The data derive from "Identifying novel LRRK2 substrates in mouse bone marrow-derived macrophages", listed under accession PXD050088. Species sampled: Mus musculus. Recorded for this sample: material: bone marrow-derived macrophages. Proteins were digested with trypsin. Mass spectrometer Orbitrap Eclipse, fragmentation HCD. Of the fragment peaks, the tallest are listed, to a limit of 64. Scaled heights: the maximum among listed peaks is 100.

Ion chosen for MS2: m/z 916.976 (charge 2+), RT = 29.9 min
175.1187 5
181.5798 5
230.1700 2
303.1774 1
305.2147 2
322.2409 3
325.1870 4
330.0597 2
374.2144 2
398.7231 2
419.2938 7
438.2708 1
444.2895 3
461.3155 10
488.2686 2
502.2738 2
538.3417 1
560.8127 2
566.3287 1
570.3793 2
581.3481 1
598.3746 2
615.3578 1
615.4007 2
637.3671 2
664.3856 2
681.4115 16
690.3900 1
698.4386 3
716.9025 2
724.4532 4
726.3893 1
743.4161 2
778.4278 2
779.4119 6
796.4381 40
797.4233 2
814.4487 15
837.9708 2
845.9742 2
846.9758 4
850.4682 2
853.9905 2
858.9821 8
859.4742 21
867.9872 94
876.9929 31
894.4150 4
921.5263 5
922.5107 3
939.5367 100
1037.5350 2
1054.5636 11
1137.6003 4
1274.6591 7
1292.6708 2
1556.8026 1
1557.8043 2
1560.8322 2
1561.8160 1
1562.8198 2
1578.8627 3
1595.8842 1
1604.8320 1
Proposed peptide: [TMTpro]-RHT[Phospho]DPVQLQAAGR (0.99)
Mods: a TMTpro tag on the N-terminus and phosphorylation on T3 | Formula: C68[13C]7H127N24[15N]2O25P | Calculated mass: 1831.9379 Da | Protein: GRB2-related adaptor protein 2 (Grap2, O89100) | Neutral mass: 1831.937 Da | Order not shown by the fragments: P5-V6, A11-G12
Fragment assignments:
175.12,y1
303.18,y3
305.21,tag ion
325.19,PVQ internal
374.21,y4
438.27,PVQL internal
461.32,b1
502.27,y5
560.81,b7-98^2+
566.33,PVQLQ internal
570.38,a2
581.35,b2-17
598.37,b2
615.36,y6
637.37,PVQLQA internal
681.41,b3-98
716.90,b10-98^2+
726.39,y7-17
743.42,y7
796.44,b4-98
867.99,parent-98^2+
894.42,b4
922.51,y9-17
939.54,y9
1037.54,y10-17
1054.56,y10
1137.60,y11-98
1274.66,y12-98